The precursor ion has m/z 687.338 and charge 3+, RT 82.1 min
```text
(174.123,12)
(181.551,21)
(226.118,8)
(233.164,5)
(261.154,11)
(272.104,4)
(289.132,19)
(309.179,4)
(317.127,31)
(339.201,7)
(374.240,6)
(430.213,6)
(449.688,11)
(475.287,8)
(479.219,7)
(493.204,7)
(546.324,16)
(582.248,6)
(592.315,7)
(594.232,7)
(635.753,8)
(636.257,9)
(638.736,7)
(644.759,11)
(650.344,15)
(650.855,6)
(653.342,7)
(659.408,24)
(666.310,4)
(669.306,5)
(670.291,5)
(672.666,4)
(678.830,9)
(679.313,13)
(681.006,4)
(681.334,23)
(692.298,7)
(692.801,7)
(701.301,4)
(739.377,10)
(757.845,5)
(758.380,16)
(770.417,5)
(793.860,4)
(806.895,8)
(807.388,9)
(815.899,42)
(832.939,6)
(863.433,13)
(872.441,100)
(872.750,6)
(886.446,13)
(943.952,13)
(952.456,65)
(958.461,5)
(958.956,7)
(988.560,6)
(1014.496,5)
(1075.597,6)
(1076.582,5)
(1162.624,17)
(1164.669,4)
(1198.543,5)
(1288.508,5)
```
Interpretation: [Carbamidomethyl]-VC[Carbamidomethyl]IDSEHSSDTLLATLNK 55%; else other 45%
Measured neutral mass: 2058.992 Da
Ions assigned:
```text
(174.123,12) unassigned
(181.551,21) unassigned
(226.118,8) unassigned
(233.164,5) unassigned
(261.154,11) y2
(272.104,4) unassigned
(289.132,19) a2
(309.179,4) unassigned
(317.127,31) b2
(339.201,7) unassigned
(374.240,6) y3
(430.213,6) b3
(449.688,11) b7^2
(475.287,8) y4
(479.219,7) unassigned
(493.204,7) b8^2
(546.324,16) y5
(582.248,6) unassigned
(592.315,7) unassigned
(594.232,7) b10^2
(635.753,8) b11-H2O^2
(636.257,9) b11-H2O^2 isotope
(638.736,7) unassigned
(644.759,11) b11^2
(650.344,15) y12^2
(650.855,6) unassigned
(653.342,7) unassigned
(659.408,24) y6
(666.310,4) unassigned
(669.306,5) unassigned
(670.291,5) unassigned
(672.666,4) unassigned
(678.830,9) unassigned
(679.313,13) unassigned
(681.006,4) unassigned
(681.334,23) precursor-H2O^3
(692.298,7) b12-H2O^2
(692.801,7) b12-H2O^2 isotope
(701.301,4) b12^2
(739.377,10) unassigned
(757.845,5) b13^2
(758.380,16) y14^2
(770.417,5) unassigned
(793.860,4) unassigned
(806.895,8) y15-H2O^2
(807.388,9) y15-NH3^2
(815.899,42) y15^2
(832.939,6) unassigned
(863.433,13) y16-H2O^2
(872.441,100) y16^2
(872.750,6) unassigned
(886.446,13) unassigned
(943.952,13) unassigned
(952.456,65) y17^2
(958.461,5) unassigned
(958.956,7) unassigned
(988.560,6) y9
(1014.496,5) unassigned
(1075.597,6) y10
(1076.582,5) unassigned
(1162.624,17) y11
(1164.669,4) unassigned
(1198.543,5) unassigned
(1288.508,5) b11
```

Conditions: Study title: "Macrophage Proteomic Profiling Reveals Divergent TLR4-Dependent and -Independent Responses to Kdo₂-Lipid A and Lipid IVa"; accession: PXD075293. The sample under study is from Mus musculus. Conditions of this sample: strain: immortalized bone-marrow-derived macrophages (iBMDM); material: cells; genotype: wild type; treatment: Pam3CSK4 priming then transfected Kdo2-lipid A (double stimulation); time: 6 h priming then 24 h transfection. Proteolysis was carried out with trypsin. Instrument = LTQ Orbitrap Elite; fragmentation = HCD.